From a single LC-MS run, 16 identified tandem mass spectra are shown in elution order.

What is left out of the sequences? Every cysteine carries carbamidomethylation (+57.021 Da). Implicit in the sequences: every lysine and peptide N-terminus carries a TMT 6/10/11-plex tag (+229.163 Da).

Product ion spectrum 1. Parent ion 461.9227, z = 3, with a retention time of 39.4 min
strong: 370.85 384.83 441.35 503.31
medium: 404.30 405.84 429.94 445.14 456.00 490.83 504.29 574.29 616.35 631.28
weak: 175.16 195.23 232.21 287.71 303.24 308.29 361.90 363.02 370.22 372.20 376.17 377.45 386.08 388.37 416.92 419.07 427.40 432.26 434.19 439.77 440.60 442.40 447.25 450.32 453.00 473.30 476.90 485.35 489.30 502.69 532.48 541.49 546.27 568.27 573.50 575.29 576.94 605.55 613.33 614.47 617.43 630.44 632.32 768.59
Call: TNEGHLVTAGR (99%)
Protein: FAD-dependent oxidoreductase (PAPYR_1887, A0ABQ8UW21)
Identified fragments: {"y7++": 377.45, "b5++": 384.83, "y4": 404.30, "y8++": 405.84, "b6++": 441.35, "b2": 445.14, "precursor-H2O+++": 456.00, "b7++": 490.83, "y5": 503.31, "y5 isotope": 504.29, "b8++": 541.49, "b3": 574.29, "b3 isotope": 575.29, "b10++": 605.55, "y6": 616.35, "y6 isotope": 617.43, "b4": 631.28, "b4 isotope": 632.32, "b5": 768.59}

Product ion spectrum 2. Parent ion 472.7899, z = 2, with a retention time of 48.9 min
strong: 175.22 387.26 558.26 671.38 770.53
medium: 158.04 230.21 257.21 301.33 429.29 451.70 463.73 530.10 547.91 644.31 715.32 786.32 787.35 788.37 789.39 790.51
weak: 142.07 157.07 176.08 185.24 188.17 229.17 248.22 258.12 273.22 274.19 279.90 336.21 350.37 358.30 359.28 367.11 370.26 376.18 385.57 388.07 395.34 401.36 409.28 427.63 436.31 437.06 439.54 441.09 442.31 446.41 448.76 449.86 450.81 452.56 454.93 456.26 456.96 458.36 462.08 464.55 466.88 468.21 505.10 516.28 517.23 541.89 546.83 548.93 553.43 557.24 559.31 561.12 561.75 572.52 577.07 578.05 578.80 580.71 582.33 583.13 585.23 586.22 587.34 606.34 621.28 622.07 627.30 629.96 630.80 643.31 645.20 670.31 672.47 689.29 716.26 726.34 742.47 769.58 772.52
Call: AGAEIVR (99%)
Protein: 3'(2'),5'-bisphosphate nucleotidase (PAPYR_5503, A0ABQ8UJY9)
Identified fragments: {"y1-H2O": 157.07, "y1-NH3": 158.04, "y1": 175.22, "y2-NH3": 257.21, "a1": 273.22, "b1": 301.33, "b2": 358.30, "y3-NH3": 370.26, "y3": 387.26, "y3 isotope": 388.07, "a3": 401.36, "b3": 429.29, "precursor-H2O++": 463.73, "y4": 516.28, "y4 isotope": 517.23, "b4": 558.26, "b4 isotope": 559.31, "y5": 587.34, "y6": 644.31, "y6 isotope": 645.20, "b5": 671.38, "b5 isotope": 672.47, "a6": 742.47, "b6": 770.53}

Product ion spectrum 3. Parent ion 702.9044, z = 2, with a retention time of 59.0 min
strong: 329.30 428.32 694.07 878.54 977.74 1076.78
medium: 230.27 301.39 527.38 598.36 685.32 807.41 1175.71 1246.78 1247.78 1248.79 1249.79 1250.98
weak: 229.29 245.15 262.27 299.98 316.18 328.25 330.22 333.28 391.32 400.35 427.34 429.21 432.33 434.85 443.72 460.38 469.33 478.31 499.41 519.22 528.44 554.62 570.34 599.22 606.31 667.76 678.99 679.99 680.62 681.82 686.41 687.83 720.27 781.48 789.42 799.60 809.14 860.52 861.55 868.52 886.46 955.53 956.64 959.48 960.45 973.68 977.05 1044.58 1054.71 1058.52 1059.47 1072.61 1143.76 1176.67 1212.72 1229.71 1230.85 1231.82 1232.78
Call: VVVASNSSVASR (99%)
Protein: FAD-dependent oxidoreductase (PAPYR_1887, A0ABQ8UW21)
Identified fragments: {"y2-NH3": 245.15, "a1": 301.39, "y3-NH3": 316.18, "b1": 329.30, "a2": 400.35, "b2": 428.32, "b2 isotope": 429.21, "y4": 432.33, "a3": 499.41, "y5": 519.22, "b3": 527.38, "b3 isotope": 528.44, "b4": 598.36, "b4 isotope": 599.22, "y6": 606.31, "b5": 685.32, "b5 isotope": 686.41, "precursor-H2O++": 694.07, "y7": 720.27, "b6": 799.60, "y8": 807.41, "y9-H2O": 860.52, "y9-H2O isotope": 861.55, "y9": 878.54, "b7": 886.46, "b8-H2O": 955.53, "b8": 973.68, "y10": 977.74, "b9-H2O": 1054.71, "y11-H2O": 1058.52, "y11-H2O isotope": 1059.47, "b9": 1072.61, "y11": 1076.78, "b10": 1143.76, "b11": 1230.85, "b11 isotope": 1231.82}

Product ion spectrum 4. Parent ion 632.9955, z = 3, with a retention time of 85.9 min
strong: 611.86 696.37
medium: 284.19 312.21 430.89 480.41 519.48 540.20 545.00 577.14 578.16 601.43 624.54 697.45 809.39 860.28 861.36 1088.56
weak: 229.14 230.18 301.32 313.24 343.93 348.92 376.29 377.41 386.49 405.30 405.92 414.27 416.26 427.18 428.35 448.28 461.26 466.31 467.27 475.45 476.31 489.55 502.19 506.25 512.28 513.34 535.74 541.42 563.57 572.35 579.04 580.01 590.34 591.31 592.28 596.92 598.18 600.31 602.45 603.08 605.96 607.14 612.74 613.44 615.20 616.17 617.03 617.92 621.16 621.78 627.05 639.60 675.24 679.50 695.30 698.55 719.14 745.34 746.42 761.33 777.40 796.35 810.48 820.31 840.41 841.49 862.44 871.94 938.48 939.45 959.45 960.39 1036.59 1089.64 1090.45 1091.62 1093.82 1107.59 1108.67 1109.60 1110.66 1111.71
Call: M[Oxidation]EAPADVELGVIDHR (99%)
Protein: Vesicle transport v-snare protein (PAPYR_6499, A0ABQ8UFC2)
Identified fragments: {"y2": 312.21, "y7++": 405.30, "y3": 427.18, "y3 isotope": 428.35, "b6++": 430.89, "b7++": 480.41, "b2": 506.25, "y9++": 519.48, "y4": 540.20, "b8++": 545.00, "b3 or y10++": 577.14, "b9++": 601.43, "y11++": 611.86, "b11++": 679.50, "y6": 696.37, "y6 isotope": 697.45, "b5": 745.34, "b5 isotope": 746.42, "y7": 809.39, "y7 isotope": 810.48, "b6": 860.28, "b6 isotope": 861.36, "y8": 938.48, "y8 isotope": 939.45, "b7": 959.45, "b7 isotope": 960.39, "b8": 1088.56, "b8 isotope": 1089.64}

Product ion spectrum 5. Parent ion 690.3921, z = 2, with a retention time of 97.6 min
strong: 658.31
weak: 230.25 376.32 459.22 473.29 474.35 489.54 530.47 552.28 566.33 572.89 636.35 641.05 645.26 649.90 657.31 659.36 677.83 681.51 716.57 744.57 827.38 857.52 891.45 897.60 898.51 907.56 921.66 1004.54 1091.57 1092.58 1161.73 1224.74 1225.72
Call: NDWVM[Oxidation]LK (90%)
Protein: 60S ribosomal protein L3 (PAPYR_9099, A0ABQ8UBZ4)
Identified fragments: {"y1": 376.32, "b2": 459.22, "precursor-H2O++": 681.51, "y5": 921.66}

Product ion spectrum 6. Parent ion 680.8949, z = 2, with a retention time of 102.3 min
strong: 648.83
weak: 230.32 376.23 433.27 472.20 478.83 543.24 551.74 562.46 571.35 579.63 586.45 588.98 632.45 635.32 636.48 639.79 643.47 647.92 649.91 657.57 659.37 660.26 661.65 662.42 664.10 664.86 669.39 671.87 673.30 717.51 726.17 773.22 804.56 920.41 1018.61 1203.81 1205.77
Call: LEVM[Oxidation]GILQGR (90%)
Protein: COP9 signalosome complex subunit 5 (PAPYR_10535, A0ABQ8U5U2)
Identified fragments: {"precursor-H2O++": 671.87}

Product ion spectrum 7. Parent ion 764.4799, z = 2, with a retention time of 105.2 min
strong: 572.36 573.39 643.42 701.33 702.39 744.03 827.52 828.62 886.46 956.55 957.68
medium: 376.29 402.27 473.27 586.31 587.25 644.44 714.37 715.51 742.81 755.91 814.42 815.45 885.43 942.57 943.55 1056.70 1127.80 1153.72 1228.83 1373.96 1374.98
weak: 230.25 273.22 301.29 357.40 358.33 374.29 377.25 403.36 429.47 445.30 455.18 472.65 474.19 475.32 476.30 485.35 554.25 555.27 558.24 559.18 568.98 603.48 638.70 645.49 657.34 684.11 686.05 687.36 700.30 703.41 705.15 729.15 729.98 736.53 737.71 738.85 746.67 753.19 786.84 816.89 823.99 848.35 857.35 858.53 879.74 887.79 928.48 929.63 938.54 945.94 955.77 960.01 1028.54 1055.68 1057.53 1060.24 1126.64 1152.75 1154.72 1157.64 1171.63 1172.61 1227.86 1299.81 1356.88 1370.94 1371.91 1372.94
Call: ATALDLAAPVK (99%)
Protein: DNA-directed RNA polymerase subunit (PAPYR_4329, A0ABQ8UK52)
Identified fragments: {"a1": 273.22, "b1": 301.29, "a2": 374.29, "y1": 376.29, "y1 isotope": 377.25, "b2": 402.27, "b2 isotope": 403.36, "a3": 445.30, "b3": 473.27, "b3 isotope": 474.19, "y2": 475.32, "y2 isotope": 476.30, "y3": 572.36, "b4": 586.31, "y4": 643.42, "y4 isotope": 644.44, "b5": 701.33, "b5 isotope": 702.39, "y5": 714.37, "precursor-H2O++": 755.91, "b6": 814.42, "y6": 827.52, "b7": 885.43, "b8-H2O": 938.54, "y7": 942.57, "b8": 956.55, "y8": 1055.68, "y9": 1126.64, "b10": 1152.75, "y10": 1227.86}

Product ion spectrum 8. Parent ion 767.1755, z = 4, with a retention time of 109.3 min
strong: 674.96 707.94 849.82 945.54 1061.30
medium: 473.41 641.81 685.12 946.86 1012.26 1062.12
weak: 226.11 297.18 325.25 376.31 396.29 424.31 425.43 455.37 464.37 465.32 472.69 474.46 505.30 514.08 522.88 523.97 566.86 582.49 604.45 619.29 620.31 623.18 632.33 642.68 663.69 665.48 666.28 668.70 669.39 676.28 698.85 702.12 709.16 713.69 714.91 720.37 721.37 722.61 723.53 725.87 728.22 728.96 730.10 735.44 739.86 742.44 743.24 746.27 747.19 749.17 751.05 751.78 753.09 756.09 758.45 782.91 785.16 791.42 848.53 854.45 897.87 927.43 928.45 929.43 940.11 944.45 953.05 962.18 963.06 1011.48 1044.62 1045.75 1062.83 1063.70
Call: KAASEAFYEIEPQVVPGATNEK (99%)
Identified fragments: {"y1": 376.31, "b5++ or y7++": 473.41, "y2": 505.30, "y3": 619.29, "y3 isotope": 620.31, "y11++": 685.12, "y4": 720.37, "y4 isotope": 721.37, "y6": 848.53, "b11++": 849.82, "y7 or b5": 945.54, "b13++": 962.18, "b14++": 1011.48, "y8": 1044.62, "y8 isotope": 1045.75, "b15++ or y17++": 1061.30}

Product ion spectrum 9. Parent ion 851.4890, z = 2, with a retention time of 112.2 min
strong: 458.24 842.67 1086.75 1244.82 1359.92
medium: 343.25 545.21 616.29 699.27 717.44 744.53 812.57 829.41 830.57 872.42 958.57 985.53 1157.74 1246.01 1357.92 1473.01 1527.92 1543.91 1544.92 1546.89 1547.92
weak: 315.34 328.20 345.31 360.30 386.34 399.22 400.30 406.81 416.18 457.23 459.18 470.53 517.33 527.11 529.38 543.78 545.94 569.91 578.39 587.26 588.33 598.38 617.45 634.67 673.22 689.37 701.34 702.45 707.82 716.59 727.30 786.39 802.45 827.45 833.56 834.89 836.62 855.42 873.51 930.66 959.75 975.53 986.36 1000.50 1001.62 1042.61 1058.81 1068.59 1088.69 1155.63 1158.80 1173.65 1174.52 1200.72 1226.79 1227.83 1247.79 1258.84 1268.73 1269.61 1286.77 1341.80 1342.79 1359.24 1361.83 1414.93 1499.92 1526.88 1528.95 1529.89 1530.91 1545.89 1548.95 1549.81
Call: IDSATLQQSIAGIR (99%)
Protein: 60S ribosomal protein L10a (PAPYR_5675, A0ABQ8UKK6)
Identified fragments: {"a1": 315.34, "y3-NH3": 328.20, "b1": 343.25, "y3": 345.31, "y4-NH3": 399.22, "y4-NH3 isotope": 400.30, "y4": 416.18, "b2": 458.24, "b2 isotope": 459.18, "a3": 517.33, "y5": 529.38, "b3": 545.21, "y6 or b4": 616.29, "b5-H2O": 699.27, "b5": 717.44, "y7": 744.53, "b6-H2O": 812.57, "b6": 830.57, "precursor-H2O++": 842.67, "y8-NH3": 855.42, "y8": 872.42, "y8 isotope": 873.51, "a7": 930.66, "b7": 958.57, "b7 isotope": 959.75, "y9": 985.53, "y9 isotope": 986.36, "y10": 1086.75, "b9-H2O": 1155.63, "y11": 1157.74, "y11 isotope": 1158.80, "b9": 1173.65, "b9 isotope": 1174.52, "y12-H2O": 1226.79, "y12-H2O isotope": 1227.83, "y12": 1244.82, "y12 isotope": 1246.01, "b10-H2O": 1268.73, "b10": 1286.77, "y13-H2O": 1341.80, "y13-NH3": 1342.79, "b11": 1357.92, "y13": 1359.92, "b12": 1414.93, "b13": 1527.92, "b13 isotope": 1528.95}

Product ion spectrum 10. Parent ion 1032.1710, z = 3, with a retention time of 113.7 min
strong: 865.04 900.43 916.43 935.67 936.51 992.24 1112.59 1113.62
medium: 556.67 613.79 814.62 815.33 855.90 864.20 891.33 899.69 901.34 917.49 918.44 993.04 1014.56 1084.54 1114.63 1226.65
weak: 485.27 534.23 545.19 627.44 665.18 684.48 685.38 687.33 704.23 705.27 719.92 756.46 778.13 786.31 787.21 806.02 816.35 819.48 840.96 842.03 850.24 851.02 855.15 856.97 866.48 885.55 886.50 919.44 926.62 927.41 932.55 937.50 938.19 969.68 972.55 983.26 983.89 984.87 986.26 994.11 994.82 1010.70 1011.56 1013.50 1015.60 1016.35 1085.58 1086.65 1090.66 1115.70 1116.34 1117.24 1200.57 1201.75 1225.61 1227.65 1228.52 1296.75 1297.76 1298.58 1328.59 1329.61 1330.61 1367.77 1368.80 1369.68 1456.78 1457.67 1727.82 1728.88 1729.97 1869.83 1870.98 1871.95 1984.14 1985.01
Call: GPTAAEEQADEQDGVAALPVPDGIQCAR (99%)
Protein: VPS13-like middle region domain-containing protein (PAPYR_8520, A0ABQ8UDX8)
Identified fragments: {"b3": 485.27, "y4": 534.23, "y10++": 556.67, "y11++": 613.79, "b5": 627.44, "y6-NH3": 687.33, "b6": 756.46, "b14++": 815.33, "y7": 819.48, "b15++": 864.20, "b7": 885.55, "b16-H2O++ or b16-NH3++": 891.33, "b16++": 899.69, "y8": 916.43, "y8 isotope": 917.49, "b17++": 935.67, "b18++": 992.24, "b8": 1013.50, "b9": 1084.54, "b9 isotope": 1085.58, "y10": 1112.59, "y11": 1225.61, "b11": 1328.59, "y13": 1367.77, "b12": 1456.78, "b12 isotope": 1457.67, "b15": 1727.82, "b17": 1869.83, "b17 isotope": 1870.98}

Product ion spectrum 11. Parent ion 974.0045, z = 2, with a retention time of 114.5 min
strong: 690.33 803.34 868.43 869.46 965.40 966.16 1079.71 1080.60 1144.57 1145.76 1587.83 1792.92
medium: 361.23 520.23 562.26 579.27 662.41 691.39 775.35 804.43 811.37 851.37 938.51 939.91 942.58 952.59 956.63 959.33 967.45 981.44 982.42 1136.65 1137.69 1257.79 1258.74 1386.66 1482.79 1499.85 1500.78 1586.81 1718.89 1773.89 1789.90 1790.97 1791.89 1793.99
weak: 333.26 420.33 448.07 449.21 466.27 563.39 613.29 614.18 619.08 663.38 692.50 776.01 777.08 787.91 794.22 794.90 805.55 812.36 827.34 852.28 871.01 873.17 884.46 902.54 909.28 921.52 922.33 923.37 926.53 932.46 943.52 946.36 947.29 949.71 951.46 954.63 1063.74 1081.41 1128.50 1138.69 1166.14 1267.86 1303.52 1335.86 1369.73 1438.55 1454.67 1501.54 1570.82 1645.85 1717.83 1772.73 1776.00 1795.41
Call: MSNQIYLGPTFYQR (99%)
Protein: DNA-directed RNA polymerase subunit beta (PAPYR_7509, A0ABQ8UHD9)
Identified fragments: {"a1": 333.26, "b1": 361.23, "a2": 420.33, "y3": 466.27, "b3": 562.26, "b3 isotope": 563.39, "y4": 613.29, "a4": 662.41, "b4": 690.33, "b4 isotope": 691.39, "a5": 775.35, "b5": 803.34, "b5 isotope": 804.43, "y6": 811.37, "y6 isotope": 812.36, "y7-NH3": 851.37, "y7-NH3 isotope": 852.28, "y7": 868.43, "a6": 938.51, "precursor-H2O++": 965.40, "y8": 981.44, "b7": 1079.71, "b7 isotope": 1080.60, "b8": 1136.65, "y9": 1144.57, "y10": 1257.79, "y12-NH3": 1482.79, "y12": 1499.85, "y12 isotope": 1500.78, "y13": 1586.81}

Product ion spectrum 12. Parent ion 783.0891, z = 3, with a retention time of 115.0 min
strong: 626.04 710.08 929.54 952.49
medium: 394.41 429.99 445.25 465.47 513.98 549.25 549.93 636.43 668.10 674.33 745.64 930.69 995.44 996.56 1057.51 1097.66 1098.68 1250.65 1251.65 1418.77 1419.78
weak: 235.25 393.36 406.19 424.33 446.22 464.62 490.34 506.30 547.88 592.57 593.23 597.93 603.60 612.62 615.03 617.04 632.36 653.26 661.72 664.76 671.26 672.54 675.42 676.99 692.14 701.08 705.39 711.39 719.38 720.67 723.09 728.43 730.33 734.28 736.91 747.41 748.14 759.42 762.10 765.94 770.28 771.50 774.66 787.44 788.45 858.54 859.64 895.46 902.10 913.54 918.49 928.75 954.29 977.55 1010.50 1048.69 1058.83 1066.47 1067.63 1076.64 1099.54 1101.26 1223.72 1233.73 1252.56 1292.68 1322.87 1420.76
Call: YIPALAAPAPSAPAHSGTPISE (99%)
Protein: Reticulon-like protein (PAPYR_1995, A0ABQ8UQI9)
Identified fragments: {"b5++": 394.41, "b6++": 429.99, "y4": 445.25, "y4 isotope": 446.22, "b7++": 465.47, "b2": 506.30, "b8++": 513.98, "b9++": 549.25, "y13++": 626.04, "b11-H2O++": 632.36, "b12-H2O++": 668.10, "b4": 674.33, "b4 isotope": 675.42, "b12++": 676.99, "y15-H2O++": 701.08, "y15++": 710.08, "y16++": 745.64, "b5": 787.44, "b6": 858.54, "b6 isotope": 859.64, "b7": 929.54, "b7 isotope": 930.69, "b18++": 952.49, "y10": 995.44, "b20++": 1057.51, "y11": 1066.47, "b9": 1097.66, "b9 isotope": 1098.68, "y13": 1250.65, "y13 isotope": 1251.65, "y15": 1418.77, "y15 isotope": 1419.78}

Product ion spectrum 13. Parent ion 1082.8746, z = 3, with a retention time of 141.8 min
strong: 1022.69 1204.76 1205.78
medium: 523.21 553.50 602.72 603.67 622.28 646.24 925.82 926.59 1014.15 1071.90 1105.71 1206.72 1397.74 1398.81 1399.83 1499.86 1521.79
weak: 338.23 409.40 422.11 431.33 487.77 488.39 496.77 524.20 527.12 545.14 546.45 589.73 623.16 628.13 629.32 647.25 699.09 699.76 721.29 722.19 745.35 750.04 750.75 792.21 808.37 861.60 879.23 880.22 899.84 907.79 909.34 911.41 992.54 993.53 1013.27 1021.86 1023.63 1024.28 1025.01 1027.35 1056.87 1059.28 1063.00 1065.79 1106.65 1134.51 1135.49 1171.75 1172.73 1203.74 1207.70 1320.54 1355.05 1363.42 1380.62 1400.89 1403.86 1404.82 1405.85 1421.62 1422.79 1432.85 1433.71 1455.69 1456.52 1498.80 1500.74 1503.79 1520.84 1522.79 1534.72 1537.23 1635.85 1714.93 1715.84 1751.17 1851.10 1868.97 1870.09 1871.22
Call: SESSATSLLVPMTSQTPEFDTSVVNAYR (99%)
Protein: DUF7886 domain-containing protein (PAPYR_1788, A0ABQ8URA0)
Identified fragments: {"y2": 338.23, "y3": 409.40, "y4": 523.21, "y4 isotope": 524.20, "b9++": 553.50, "y5": 622.28, "y5 isotope": 623.16, "y13++": 750.04, "y7": 808.37, "b16++": 925.82, "b8": 992.54, "y18-H2O++": 1013.27, "y18++": 1021.86, "y19++": 1071.90, "b9": 1105.71, "b9 isotope": 1106.65, "y10": 1171.75, "b10": 1204.76, "b10 isotope": 1205.78, "y12": 1397.74, "y12 isotope": 1398.81, "b12": 1432.85, "b12 isotope": 1433.71, "y13": 1498.80}

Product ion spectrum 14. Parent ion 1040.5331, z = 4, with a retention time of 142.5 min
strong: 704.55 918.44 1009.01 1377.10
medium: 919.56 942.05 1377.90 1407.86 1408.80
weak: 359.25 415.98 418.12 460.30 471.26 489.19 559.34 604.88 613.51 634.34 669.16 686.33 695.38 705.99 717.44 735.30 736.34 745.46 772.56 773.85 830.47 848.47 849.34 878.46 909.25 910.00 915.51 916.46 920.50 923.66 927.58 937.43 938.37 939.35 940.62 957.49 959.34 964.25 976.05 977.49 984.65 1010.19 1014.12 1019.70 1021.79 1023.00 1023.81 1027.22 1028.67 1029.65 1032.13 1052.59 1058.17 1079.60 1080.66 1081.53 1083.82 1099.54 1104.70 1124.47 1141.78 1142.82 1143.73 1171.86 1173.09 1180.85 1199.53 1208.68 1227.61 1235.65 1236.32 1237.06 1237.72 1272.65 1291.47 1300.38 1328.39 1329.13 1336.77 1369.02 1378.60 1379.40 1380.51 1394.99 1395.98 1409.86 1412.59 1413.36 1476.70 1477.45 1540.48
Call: AAVYTLACEQAPGQQGGLFSDKDLVSDDAEIYLR (99%)
Protein: CYRIA/CYRIB Rac1 binding domain-containing protein (PAPYR_10891, A0ABQ8UC67)
Identified fragments: {"b3": 471.26, "b4": 634.34, "b11++": 704.55, "b5-H2O": 717.44, "b6": 848.47, "b6 isotope": 849.34, "y23+++": 918.44, "y24+++": 942.05, "y8-NH3": 977.49, "b8": 1079.60, "y9": 1081.53, "b9": 1208.68, "y20++": 1235.65, "y22++": 1328.39, "b10": 1336.77, "y23++": 1377.10, "b11": 1407.86, "y24++": 1412.59}

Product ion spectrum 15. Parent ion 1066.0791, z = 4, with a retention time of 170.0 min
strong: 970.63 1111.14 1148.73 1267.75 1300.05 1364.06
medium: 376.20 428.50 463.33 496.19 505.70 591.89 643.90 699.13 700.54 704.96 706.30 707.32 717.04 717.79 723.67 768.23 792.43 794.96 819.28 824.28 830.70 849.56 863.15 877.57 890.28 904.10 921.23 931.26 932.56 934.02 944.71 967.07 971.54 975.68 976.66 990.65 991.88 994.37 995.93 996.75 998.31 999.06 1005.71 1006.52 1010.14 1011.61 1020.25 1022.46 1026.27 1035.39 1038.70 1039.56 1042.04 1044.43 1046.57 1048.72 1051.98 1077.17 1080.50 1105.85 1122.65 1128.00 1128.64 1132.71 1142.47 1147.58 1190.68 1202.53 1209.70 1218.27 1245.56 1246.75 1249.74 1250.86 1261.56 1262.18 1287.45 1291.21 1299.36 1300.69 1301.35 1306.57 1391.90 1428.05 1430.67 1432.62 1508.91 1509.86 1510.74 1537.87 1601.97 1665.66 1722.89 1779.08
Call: RSPLDELSGTIGQIGSVVNTPFVQQYGQQLINESK (99%)
Protein: Protein YIF1 (PAPYR_3944, A0ABQ8UNL5)
Identified fragments: {"y1": 376.20, "y2": 463.33, "y10++": 704.96, "y4": 706.30, "y4 isotope": 707.32, "b13++": 792.43, "y5": 819.28, "b15++": 877.57, "b16++": 921.23, "y6": 932.56, "b17++": 970.63, "b18++": 1020.25, "b7-H2O": 1022.46, "b19++": 1077.17, "y9": 1245.56, "b22++": 1249.74, "b10-H2O": 1267.75, "b23++": 1299.36, "b26++": 1508.91, "b29++": 1665.66}

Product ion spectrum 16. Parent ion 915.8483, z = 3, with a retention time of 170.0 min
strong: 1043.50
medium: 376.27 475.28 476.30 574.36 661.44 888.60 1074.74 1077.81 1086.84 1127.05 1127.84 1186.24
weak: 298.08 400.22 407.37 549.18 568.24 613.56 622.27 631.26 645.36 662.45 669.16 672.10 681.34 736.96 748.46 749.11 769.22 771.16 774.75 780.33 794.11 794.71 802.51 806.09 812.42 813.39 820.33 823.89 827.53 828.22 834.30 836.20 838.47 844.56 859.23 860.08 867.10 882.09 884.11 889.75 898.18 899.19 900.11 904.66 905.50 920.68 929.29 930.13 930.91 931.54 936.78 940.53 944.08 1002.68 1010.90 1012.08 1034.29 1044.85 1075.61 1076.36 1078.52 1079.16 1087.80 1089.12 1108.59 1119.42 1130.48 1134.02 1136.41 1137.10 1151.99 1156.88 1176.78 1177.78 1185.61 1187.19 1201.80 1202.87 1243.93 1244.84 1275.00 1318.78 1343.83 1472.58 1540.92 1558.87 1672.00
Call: GLPALMQSSEVESLWNLSVVK (99%)
Protein: Exocyst complex subunit 6 (PAPYR_8569, A0ABQ8UF15)
Identified fragments: {"y1": 376.27, "b2": 400.22, "y2": 475.28, "y2 isotope": 476.30, "b4": 568.24, "y3": 574.36, "y4": 661.44, "y4 isotope": 662.45, "b5": 681.34, "b6": 812.42, "y13++": 860.08, "y6": 888.60, "y6 isotope": 889.75, "b7": 940.53, "b17++": 1043.50, "y7": 1074.74, "y7 isotope": 1075.61, "b18-H2O++": 1077.81, "b18++": 1086.84, "b19-H2O++": 1127.05, "b13": 1558.87, "b14": 1672.00}

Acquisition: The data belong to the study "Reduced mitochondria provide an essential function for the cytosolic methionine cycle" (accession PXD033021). Sample organism: Paratrimastix pyriformis. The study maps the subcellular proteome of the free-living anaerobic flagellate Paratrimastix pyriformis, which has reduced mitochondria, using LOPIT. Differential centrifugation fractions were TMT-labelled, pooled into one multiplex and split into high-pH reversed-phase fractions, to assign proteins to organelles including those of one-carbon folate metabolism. Sample conditions: material: cells; tmt channels: differential centrifugation subcellular fractions (LOPIT). Digestion enzyme: trypsin. Instrument and fragmentation method: Orbitrap Fusion, CID. Fragments were measured at unit resolution, so match them within 0.5 m/z.